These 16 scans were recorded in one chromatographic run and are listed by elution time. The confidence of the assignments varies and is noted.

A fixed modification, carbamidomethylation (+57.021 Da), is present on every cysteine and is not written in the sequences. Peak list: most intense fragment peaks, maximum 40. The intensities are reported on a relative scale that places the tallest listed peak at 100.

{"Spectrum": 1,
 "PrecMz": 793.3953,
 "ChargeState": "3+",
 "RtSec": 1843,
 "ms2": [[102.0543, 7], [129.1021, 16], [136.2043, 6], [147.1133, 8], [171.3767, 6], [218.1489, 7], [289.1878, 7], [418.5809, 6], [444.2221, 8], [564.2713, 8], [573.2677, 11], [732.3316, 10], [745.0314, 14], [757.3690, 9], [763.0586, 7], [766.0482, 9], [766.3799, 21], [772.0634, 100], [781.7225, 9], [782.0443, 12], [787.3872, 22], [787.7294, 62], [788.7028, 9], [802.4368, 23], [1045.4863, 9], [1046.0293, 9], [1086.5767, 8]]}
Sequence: GRTEEKTNQTM[+15.9949]GNIGEKAQAAK (confidence 90%)
Elemental formula: C95H164N32O37S; Theoretical neutral mass: 2377.1656 Da; Matched intensity: 72%; Residues whose order the peaks leave open: G1-E4, K6-M11, G12-N13, G15-Q19
Matched peaks: y1 at 147.1133, y2 at 218.1489, y3 at 289.1878, y8 at 802.4368, y11 at 1086.5767, b4 at 444.2221, b5 at 573.2677, b13++ at 732.3316, b19++ at 1045.4863, y1-H2O at 129.1021, b10-H2O++ at 564.2713, parent-CH4SO+++ at 772.0634, parent-H2O+++ at 787.3872, parent-NH3+++ at 787.7294, imm(E) at 102.0543

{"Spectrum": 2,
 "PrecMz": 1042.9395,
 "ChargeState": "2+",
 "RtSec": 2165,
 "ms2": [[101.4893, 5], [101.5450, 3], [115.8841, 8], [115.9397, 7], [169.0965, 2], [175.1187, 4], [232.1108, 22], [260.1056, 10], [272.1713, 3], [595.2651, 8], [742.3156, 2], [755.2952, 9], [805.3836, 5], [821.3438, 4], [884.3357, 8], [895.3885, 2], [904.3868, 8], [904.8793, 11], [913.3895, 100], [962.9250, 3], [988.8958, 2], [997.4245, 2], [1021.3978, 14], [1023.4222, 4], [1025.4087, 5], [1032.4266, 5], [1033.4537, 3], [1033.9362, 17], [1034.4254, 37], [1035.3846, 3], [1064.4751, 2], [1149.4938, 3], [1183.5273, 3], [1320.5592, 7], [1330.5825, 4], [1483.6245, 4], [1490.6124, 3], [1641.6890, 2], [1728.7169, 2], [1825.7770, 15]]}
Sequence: CVPSGTYGNKHECPCYR (confidence 99%)
Elemental formula: C86H129N27O28S3; Theoretical neutral mass: 2083.8663 Da; Matched intensity: 83%; Residues whose order the peaks leave open: G5-T6, G8-N9, P14-Y16
Matched peaks: y1 at 175.1187, y4 at 595.2651, y5 at 755.2952, y6 at 884.3357, y7 at 1021.3978, y8 at 1149.4938, y10 at 1320.5592, y11 at 1483.6245, y11++ at 742.3156, y13 at 1641.6890, y13++ at 821.3438, y14 at 1728.7169, y15 at 1825.7770, y15++ at 913.3895, y16++ at 962.9250, b2 at 260.1056, b10 at 1064.4751, b12 at 1330.5825, b13 at 1490.6124, y15-H2O++ at 904.3868, y15-NH3++ at 904.8793, b11-H2O at 1183.5273, a2 at 232.1108, parent-H2O++ at 1033.9362, parent-NH3++ at 1034.4254

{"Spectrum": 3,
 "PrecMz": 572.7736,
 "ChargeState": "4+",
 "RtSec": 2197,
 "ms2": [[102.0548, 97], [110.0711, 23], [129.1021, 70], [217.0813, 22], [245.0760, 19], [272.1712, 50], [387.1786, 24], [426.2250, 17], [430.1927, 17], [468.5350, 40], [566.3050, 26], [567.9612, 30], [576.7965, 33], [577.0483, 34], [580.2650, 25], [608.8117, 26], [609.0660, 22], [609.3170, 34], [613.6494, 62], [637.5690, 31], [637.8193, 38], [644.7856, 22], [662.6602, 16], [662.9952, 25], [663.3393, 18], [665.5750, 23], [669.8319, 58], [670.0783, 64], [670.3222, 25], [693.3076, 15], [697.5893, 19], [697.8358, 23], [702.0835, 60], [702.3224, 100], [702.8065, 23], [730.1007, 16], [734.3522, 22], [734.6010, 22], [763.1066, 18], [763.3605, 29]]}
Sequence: SKDYAGDAAQKSKDYAGDAAQK (confidence 60%)
Matched peaks: y21+++ at 734.3522, y1-H2O at 129.1021, parent+++ at 763.3605

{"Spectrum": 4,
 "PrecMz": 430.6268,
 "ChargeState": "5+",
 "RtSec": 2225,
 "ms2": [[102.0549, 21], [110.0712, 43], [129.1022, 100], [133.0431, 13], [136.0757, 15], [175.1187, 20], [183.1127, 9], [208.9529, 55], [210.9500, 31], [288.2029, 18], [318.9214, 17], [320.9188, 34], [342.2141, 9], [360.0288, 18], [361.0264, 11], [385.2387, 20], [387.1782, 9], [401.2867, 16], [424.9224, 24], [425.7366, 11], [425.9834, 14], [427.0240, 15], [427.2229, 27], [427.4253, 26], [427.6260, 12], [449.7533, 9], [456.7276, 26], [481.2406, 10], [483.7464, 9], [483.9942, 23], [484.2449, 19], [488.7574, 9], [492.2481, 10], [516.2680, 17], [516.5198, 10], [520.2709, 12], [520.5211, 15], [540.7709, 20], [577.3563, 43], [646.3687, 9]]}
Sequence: AKQYAKEYDHQEKELIR (confidence 60%)
Matched peaks: y1 at 175.1187, y2 at 288.2029, y3 at 401.2867, y6-H2O++ at 385.2387, y7-NH3++ at 449.7533, b2-NH3 at 183.1127, parent-H2O^5 at 427.0240, parent-NH3^5 at 427.2229, YAKE internal at 492.2481, imm(E) at 102.0549, imm(H) at 110.0712, imm(Y) at 136.0757, parent-NH3^5 13C at 427.4253, parent-NH3^5 13C2 at 427.6260

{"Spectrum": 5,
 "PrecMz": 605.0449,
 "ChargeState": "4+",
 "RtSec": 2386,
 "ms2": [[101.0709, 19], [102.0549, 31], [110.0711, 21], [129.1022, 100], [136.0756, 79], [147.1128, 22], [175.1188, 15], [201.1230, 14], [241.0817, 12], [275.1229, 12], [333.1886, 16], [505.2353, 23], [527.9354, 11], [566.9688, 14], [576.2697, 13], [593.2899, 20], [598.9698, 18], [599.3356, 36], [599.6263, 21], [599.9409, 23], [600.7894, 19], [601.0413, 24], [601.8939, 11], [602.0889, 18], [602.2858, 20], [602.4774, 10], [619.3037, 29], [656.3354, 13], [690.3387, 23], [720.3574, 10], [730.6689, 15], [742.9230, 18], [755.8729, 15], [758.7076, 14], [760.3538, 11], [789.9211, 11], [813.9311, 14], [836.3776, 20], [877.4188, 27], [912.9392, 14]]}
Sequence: KVSDYAGDAAQKSKDYAGDTAQK (confidence 90%)
Elemental formula: C102H161N29O39; Theoretical neutral mass: 2416.1506 Da; Matched intensity: 55%; Residues whose order the peaks leave open: K1-V2, S3-Y5, G7-D8, K12-Y16, G18-Q22
Matched peaks: y1 at 147.1128, y6 at 619.3037, y7 at 690.3387, y12++ at 656.3354, y13++ at 720.3574, y14++ at 755.8729, y15+++ at 527.9354, y17++ at 877.4188, y18++ at 912.9392, y21+++ at 730.6689, b5 at 593.2899, b8 at 836.3776, y1-H2O at 129.1022, b5-NH3 at 576.2697, parent-NH3++++ at 600.7894, imm(Q) at 101.0709, imm(Y) at 136.0756, parent-NH3++++ 13C at 601.0413

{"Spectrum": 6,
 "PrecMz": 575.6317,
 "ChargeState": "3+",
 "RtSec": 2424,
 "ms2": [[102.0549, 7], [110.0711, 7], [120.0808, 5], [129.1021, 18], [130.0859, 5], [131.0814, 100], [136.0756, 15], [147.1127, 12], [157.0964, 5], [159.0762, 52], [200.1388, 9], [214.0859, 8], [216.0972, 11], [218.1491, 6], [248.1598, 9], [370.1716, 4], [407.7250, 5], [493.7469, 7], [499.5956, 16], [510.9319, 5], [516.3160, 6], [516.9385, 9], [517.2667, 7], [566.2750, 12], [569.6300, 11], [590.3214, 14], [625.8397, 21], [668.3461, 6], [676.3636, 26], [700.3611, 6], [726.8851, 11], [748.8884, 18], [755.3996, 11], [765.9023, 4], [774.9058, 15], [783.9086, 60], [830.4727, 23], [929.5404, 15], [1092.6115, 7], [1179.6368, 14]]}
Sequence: SAGGTTASYVGEKAVQAK (confidence 99%)
Elemental formula: C73H121N21O27; Theoretical neutral mass: 1723.8741 Da; Matched intensity: 79%; Residues whose order the peaks leave open: S1-A2, G11-K13, A14-Q16
Matched peaks: y1 at 147.1127, y2 at 218.1491, y5 at 516.3160, y8 at 830.4727, y9 at 929.5404, y10 at 1092.6115, y11 at 1179.6368, y11++ at 590.3214, y12++ at 625.8397, y13++ at 676.3636, y14++ at 726.8851, y15++ at 755.3996, y16++ at 783.9086, b2 at 159.0762, b3 at 216.0972, y1-H2O at 129.1021, y1-NH3 at 130.0859, y2-H2O at 200.1388, y16-H2O++ at 774.9058, a2 at 131.0814, parent-H2O+++ at 569.6300, VG internal at 157.0964, imm(E) at 102.0549, imm(Y) at 136.0756

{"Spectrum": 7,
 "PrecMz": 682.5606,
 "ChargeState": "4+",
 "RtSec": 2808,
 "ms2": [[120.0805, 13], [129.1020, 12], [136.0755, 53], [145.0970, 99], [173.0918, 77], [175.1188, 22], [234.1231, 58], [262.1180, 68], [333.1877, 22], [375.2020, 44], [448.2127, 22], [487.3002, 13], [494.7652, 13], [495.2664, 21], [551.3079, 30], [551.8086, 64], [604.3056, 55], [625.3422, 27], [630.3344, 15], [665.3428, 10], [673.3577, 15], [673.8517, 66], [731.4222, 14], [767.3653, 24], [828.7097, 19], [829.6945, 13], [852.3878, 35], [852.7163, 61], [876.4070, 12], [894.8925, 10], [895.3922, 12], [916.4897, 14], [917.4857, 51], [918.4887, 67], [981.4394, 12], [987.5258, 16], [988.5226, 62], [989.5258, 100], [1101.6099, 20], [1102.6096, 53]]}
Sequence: TAAGGYSDDINKQHDTTNAYGVDTGR (confidence 90%)
Elemental formula: C112H171N35O45; Theoretical neutral mass: 2726.2168 Da; Matched intensity: 35%; Residues whose order the peaks leave open: T1-A2, G4-A19, G21-V22, T24-G25
Matched peaks: y1 at 175.1188, y3 at 333.1877, y4 at 448.2127, y6 at 604.3056, y7 at 767.3653, y23+++ at 828.7097, y24+++ at 852.3878, b2 at 173.0918, a2 at 145.0970, imm(Y) at 136.0755, y24+++ 13C at 852.7163
Another precursor seems to contribute: NFLAGEKDNVVR [z=2] - b2 at 262.1180, b3 at 375.2020, y4 at 487.3002, y8 at 916.4897, y9 at 987.5258

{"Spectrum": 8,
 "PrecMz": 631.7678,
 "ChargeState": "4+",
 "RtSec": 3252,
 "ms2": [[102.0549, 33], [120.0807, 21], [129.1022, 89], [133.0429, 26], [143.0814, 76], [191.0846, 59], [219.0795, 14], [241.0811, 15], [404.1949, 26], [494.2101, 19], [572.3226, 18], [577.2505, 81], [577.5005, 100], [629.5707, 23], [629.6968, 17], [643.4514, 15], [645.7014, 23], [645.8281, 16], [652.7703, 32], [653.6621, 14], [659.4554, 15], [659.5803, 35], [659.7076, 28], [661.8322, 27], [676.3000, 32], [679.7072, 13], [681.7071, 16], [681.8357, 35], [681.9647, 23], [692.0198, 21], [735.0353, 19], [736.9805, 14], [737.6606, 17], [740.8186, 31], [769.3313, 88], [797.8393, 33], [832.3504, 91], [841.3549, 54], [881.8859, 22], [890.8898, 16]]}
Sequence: SMPGQCRCLDTTDFCYKPCK (confidence 60%)
Matched peaks: y3 at 404.1949, y17+++ at 736.9805, y18+++ at 769.3313, y18++++ at 577.2505, b2 at 219.0795, y1-H2O at 129.1022, a2 at 191.0846, imm(F) at 120.0807, imm(C(cam)) at 133.0429, y18++++ 13C at 577.5005

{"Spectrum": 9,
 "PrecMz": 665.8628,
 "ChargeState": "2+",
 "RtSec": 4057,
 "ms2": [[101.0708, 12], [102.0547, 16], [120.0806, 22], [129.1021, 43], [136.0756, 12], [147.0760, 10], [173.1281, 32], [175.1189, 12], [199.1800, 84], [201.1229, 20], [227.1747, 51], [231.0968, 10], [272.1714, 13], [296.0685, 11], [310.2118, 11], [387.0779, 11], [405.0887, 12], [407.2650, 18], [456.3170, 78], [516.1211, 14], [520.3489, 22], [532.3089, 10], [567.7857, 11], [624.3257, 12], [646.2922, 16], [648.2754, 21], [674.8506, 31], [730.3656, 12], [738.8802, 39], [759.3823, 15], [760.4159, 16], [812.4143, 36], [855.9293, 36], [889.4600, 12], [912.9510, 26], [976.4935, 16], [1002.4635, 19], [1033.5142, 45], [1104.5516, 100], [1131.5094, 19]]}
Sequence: LLAGSEDLANSLK (confidence 99%)
Elemental formula: C57H99N15O21; Theoretical neutral mass: 1329.7140 Da; Matched intensity: 39%; Residues whose order the peaks leave open: D7-L8, A9-K13
Matched peaks: y5 at 532.3089, y7 at 760.4159, y8 at 889.4600, y9 at 976.4935, y10 at 1033.5142, y11 at 1104.5516, b2 at 227.1747, y1-H2O at 129.1021, a2 at 199.1800, imm(E) at 102.0547

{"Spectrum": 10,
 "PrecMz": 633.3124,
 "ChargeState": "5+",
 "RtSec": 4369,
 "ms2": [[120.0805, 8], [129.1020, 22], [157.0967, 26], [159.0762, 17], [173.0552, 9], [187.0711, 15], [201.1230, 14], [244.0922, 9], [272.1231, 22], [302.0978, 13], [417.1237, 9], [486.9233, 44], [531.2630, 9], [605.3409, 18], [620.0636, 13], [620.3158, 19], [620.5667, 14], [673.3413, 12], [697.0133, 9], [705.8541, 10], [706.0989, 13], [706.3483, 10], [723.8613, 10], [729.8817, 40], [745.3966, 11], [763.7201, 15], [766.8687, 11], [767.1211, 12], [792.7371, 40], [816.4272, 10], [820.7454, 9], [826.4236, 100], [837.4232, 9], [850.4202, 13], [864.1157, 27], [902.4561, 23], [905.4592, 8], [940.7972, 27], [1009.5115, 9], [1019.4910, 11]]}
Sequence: VGDADDITSSLAHAHVDWRETDKAHIFR (confidence 90%)
Elemental formula: C137H208N42O45; Theoretical neutral mass: 3161.5279 Da; Matched intensity: 72%; Residues whose order the peaks leave open: V1-G2, S10-L11, H13-A14, H15-D17, W18-R28
Matched peaks: y11++ at 729.8817, y11+++ at 486.9233, y14++ at 905.4592, y16++ at 1009.5115, y16+++ at 673.3413, y17+++ at 697.0133, y19+++ at 763.7201, y20+++ at 792.7371, y21+++ at 826.4236, y22+++ at 864.1157, y23+++ at 902.4561, y24+++ at 940.7972, b2 at 157.0967, b3 at 272.1231, a2 at 129.1020, DA-CO internal at 159.0762, GD internal at 173.0552, DA internal at 187.0711, SL internal at 201.1230, GDA internal at 244.0922, DAD internal at 302.0978, DADD internal at 417.1237, imm(F) at 120.0805

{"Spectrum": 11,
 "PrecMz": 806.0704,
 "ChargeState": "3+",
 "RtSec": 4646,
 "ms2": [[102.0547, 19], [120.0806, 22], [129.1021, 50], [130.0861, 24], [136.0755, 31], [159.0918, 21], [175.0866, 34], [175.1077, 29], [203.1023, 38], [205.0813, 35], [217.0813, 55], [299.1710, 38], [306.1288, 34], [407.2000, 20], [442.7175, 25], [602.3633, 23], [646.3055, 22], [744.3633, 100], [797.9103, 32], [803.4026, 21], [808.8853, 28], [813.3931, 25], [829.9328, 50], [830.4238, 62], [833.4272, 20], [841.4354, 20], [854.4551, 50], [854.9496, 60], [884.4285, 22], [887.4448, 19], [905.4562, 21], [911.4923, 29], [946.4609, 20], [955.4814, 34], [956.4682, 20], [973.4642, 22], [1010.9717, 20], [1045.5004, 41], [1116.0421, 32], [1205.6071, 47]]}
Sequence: TTPGGVAASMAAAATLNQNRQVTDA (confidence 60%)
Matched peaks: y2 at 205.0813, y3 at 306.1288, y7 at 803.4026, y9 at 1045.5004, b2 at 203.1023, a2 at 175.1077

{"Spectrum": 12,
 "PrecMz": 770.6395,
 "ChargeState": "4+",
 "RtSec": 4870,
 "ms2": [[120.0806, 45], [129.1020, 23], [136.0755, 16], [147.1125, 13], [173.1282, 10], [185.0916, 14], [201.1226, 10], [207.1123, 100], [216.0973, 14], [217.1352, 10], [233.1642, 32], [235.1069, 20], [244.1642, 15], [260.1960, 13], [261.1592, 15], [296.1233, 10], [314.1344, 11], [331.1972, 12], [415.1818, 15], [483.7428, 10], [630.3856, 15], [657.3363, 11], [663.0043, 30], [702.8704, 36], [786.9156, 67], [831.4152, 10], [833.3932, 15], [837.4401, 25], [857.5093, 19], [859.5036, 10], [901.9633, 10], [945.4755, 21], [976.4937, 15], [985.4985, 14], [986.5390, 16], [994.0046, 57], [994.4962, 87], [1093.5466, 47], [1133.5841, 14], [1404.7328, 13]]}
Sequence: IFFANHTYVPSETPAPLVEYREEELK (confidence 90%)
Elemental formula: C143H211N33O43; Theoretical neutral mass: 3078.5339 Da; Matched intensity: 58%; Residues whose order the peaks leave open: I1-F2, F3-T7, Y8-V9, P14-A15, P16-E19, Y20-E24
Matched peaks: y1 at 147.1125, y2 at 260.1960, y7++ at 483.7428, y11 at 1404.7328, y11++ at 702.8704, y13++ at 786.9156, y14++ at 837.4401, y15++ at 901.9633, y16++ at 945.4755, y17++ at 994.0046, y17+++ at 663.0043, b2 at 261.1592, b7 at 831.4152, b9 at 1093.5466, y1-H2O at 129.1020, y17-NH3++ at 985.4985, a2 at 233.1642, PS internal at 185.0916, PSE-H2O internal at 296.1233, PSE internal at 314.1344, PSET internal at 415.1818, imm(F) at 120.0806, imm(Y) at 136.0755

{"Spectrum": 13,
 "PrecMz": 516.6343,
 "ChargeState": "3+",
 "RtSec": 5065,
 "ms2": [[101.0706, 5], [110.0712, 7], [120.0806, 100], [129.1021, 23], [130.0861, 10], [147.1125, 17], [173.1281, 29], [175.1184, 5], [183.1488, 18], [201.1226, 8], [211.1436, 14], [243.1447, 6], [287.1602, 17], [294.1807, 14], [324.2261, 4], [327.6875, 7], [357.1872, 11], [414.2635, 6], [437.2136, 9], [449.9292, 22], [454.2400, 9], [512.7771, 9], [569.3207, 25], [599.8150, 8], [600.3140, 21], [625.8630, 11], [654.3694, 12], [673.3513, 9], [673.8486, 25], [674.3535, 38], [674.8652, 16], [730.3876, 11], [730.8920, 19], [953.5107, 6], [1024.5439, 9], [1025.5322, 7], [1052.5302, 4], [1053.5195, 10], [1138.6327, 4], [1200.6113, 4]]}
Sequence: TVPLLADAIHAAVTR (confidence 99%)
Elemental formula: C69H118N20O20; Theoretical neutral mass: 1546.8831 Da; Matched intensity: 28%; Residues whose order the peaks leave open: T1-V2, D7-I9, H10-T14
Matched peaks: y1 at 175.1184, y6 at 654.3694, y6++ at 327.6875, y9 at 953.5107, y10 at 1024.5439, y10++ at 512.7771, y11++ at 569.3207, y12++ at 625.8630, y13+++ at 449.9292, b2 at 201.1226, a2 at 173.1281, PLL internal at 324.2261, DAIH internal at 437.2136, imm(H) at 110.0712

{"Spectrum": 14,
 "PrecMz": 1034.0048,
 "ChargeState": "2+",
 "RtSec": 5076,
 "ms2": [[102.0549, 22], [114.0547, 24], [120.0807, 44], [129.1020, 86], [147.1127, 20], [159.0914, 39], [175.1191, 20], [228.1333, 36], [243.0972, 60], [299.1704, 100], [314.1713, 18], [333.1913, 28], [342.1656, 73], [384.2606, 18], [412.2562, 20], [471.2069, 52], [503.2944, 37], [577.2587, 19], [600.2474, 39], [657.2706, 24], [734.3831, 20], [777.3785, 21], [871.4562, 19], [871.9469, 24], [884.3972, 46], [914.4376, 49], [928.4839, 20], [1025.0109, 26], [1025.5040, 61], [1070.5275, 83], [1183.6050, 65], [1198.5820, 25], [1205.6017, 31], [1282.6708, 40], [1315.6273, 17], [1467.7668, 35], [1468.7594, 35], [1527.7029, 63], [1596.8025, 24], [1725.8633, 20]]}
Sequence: [+42.0106]-AEVEEGQVIGVHTVDEWK (confidence 99%)
Elemental formula: C91H139N23O32; Theoretical neutral mass: 2065.9956 Da; Matched intensity: 71%; Residues whose order the peaks leave open: G10-V11, T13-V14, D15-E16
Matched peaks: y1 at 147.1127, y2 at 333.1913, y4 at 577.2587, y6 at 777.3785, y7 at 914.4376, y9 at 1070.5275, y10 at 1183.6050, y11 at 1282.6708, y13 at 1467.7668, y13++ at 734.3831, y14 at 1596.8025, y15 at 1725.8633, b1 at 114.0547, b2 at 243.0972, b3 at 342.1656, b4 at 471.2069, b5 at 600.2474, b6 at 657.2706, b8 at 884.3972, y1-H2O at 129.1020, a3 at 314.1713, parent-H2O++ at 1025.0109, parent-NH3++ at 1025.5040, QV internal at 228.1333, imm(E) at 102.0549, imm(W) at 159.0914, y13 13C at 1468.7594

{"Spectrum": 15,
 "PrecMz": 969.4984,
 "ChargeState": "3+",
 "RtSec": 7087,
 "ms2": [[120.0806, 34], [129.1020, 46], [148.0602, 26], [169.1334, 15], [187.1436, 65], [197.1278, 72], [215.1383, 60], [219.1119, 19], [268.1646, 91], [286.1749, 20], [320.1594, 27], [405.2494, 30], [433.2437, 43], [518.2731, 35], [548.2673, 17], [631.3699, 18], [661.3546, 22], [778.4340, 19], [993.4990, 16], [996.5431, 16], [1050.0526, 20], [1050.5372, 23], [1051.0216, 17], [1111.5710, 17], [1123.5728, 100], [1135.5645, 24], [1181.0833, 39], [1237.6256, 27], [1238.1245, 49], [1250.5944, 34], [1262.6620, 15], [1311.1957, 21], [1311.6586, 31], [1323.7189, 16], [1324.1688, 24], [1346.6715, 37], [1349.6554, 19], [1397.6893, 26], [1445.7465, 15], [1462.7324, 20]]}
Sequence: ITAFLDPDGWKTVLVDNQDFLKELE (confidence 99%)
Elemental formula: C134H204N30O42; Theoretical neutral mass: 2905.4749 Da; Matched intensity: 74%; Residues whose order the peaks leave open: I1-T2, P7-V13, N17-D19, K22-L24
Matched peaks: y1 at 148.0602, y4 at 518.2731, y5 at 631.3699, y6 at 778.4340, y9 at 1135.5645, y10 at 1250.5944, y11 at 1349.6554, y12 at 1462.7324, y19++ at 1123.5728, y20++ at 1181.0833, y21++ at 1237.6256, y23++ at 1346.6715, b2 at 215.1383, b3 at 286.1749, b4 at 433.2437, b6 at 661.3546, b2-H2O at 197.1278, b3-H2O at 268.1646, a2 at 187.1436, a4 at 405.2494, AF internal at 219.1119, TAF internal at 320.1594, imm(F) at 120.0806, y21++ 13C at 1238.1245

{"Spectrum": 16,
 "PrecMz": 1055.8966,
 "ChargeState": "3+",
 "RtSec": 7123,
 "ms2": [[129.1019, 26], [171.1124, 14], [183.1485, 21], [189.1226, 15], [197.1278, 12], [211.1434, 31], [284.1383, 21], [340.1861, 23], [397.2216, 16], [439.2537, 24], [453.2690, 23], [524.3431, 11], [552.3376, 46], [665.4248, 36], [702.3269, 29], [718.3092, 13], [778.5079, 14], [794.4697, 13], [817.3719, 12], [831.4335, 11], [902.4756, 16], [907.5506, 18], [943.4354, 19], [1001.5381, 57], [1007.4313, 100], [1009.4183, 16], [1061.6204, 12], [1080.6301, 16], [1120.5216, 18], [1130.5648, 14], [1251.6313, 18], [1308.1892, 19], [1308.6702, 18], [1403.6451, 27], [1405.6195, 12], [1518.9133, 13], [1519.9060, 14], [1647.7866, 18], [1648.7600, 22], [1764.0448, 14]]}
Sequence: IPIEVLLEATKPTLPFPWLPETDM[+15.9949]KVDG (confidence 90%)
Elemental formula: C148H233N31O43S; Theoretical neutral mass: 3164.6719 Da; Matched intensity: 63%; Residues whose order the peaks leave open: I1-P2, I3-E4, A9-L14, P15-F16, P17-W18, P20-G28
Matched peaks: y9 at 1007.4313, y10 at 1120.5216, y12 at 1403.6451, y12++ at 702.3269, y14 at 1647.7866, b2 at 211.1434, b4 at 453.2690, b5 at 552.3376, b6 at 665.4248, b7 at 778.5079, b8 at 907.5506, b14 at 1518.9133, y9-CH4SO at 943.4354, b10-H2O at 1061.6204, a2 at 183.1485, a5 at 524.3431, PW internal at 284.1383, PIE internal at 340.1861, PWL internal at 397.2216, PIEV internal at 439.2537, PETDM[+15.9949]K internal at 718.3092, b14 13C at 1519.9060

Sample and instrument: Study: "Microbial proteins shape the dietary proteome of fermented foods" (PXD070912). Conditions of this sample: material: tempeh; extract: SDS lysate, S-Trap tryptic peptides. Digestion protease: trypsin. The measurements used Orbitrap Exploris 480 as the mass spectrometer and HCD for fragmentation.